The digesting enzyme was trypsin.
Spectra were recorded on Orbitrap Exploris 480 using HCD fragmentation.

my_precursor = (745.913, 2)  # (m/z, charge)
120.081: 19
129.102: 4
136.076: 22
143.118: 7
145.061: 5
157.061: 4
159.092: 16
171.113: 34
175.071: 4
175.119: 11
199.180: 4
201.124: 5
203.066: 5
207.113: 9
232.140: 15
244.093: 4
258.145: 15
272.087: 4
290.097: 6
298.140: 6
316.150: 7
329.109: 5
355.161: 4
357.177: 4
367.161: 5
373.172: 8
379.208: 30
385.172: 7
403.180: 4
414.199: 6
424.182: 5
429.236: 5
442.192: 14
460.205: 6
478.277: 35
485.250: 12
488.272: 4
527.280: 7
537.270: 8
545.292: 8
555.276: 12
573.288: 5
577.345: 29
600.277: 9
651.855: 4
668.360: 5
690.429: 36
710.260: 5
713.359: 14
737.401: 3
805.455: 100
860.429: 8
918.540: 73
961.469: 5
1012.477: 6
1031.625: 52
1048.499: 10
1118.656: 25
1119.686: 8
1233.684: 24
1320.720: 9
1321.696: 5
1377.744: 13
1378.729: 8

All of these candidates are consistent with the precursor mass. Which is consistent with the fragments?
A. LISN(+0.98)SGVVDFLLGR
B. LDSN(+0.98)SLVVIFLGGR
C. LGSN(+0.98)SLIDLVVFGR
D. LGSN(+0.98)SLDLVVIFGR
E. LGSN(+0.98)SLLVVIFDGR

It is C, LGSN(+0.98)SLIDLVVFGR. Match counts for b and y ions: 6 for A, 4 for B, 18 for C, 15 for D and 14 for E.

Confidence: high
Peak labels: F immonium = 120.081; a2+ = 143.118; int. GS = 145.061; b2+ = 171.113; int. SN(+0.98)-CO = 175.071; y1+ = 175.119; int. SL = 201.124; int. SN(+0.98) = 203.066; y2+ = 232.140; b3+ = 258.145; int. SN(+0.98)S-H2O = 272.087; int. SN(+0.98)S = 290.097; int. N(+0.98)SL-H2O = 298.140; int. N(+0.98)SL = 316.150; b4-H2O+ = 355.161; b4+ = 373.172; y3+ = 379.208; int. SN(+0.98)SL = 403.180; int. N(+0.98)SLI = 429.236; b5-H2O+ = 442.192; b5+ = 460.205; y4+ = 478.277; a6+ = 545.292; b6-H2O+ = 555.276; b6+ = 573.288; y5+ = 577.345; y12-H2O++ = 651.855; b7-H2O+ = 668.360; y6+ = 690.429; precursor-NH3++ = 737.401; y7+ = 805.455; y8+ = 918.540; y9+ = 1031.625; y10+ = 1118.656; y11+ = 1233.684; y12+ = 1320.720; y13+ = 1377.744